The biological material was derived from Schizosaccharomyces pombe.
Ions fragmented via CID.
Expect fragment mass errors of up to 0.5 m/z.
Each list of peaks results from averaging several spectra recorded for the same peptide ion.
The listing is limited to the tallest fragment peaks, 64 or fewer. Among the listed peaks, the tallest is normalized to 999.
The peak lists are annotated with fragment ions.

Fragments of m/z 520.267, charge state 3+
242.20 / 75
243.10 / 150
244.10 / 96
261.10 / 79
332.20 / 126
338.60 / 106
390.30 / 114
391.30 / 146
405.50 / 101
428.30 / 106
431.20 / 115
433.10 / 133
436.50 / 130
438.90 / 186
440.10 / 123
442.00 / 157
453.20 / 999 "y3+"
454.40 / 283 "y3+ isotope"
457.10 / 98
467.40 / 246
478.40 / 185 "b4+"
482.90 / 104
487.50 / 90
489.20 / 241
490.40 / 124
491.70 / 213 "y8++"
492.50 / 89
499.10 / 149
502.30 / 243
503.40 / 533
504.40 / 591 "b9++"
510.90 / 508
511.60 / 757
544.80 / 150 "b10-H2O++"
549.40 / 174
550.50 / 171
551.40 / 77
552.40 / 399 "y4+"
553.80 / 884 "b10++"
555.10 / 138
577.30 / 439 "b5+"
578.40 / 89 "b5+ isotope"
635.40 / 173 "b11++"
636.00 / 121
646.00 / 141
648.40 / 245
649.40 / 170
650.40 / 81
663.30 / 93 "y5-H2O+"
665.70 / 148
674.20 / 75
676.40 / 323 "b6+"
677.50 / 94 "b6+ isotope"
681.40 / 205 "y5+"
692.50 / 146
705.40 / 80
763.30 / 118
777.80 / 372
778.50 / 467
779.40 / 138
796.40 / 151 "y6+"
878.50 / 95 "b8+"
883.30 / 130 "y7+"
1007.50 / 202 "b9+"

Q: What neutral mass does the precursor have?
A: The value is 1557.779 Da, the product of (m/z − 1.00728) and 3.

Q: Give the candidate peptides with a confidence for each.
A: HNLLVVSDEVYDR
Certainty: 0.99
Could also be: n/a

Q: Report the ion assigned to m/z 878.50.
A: What appears at m/z 878.50 is b8+, namely the first 8 residues (HNLLVVSD), charge 1+.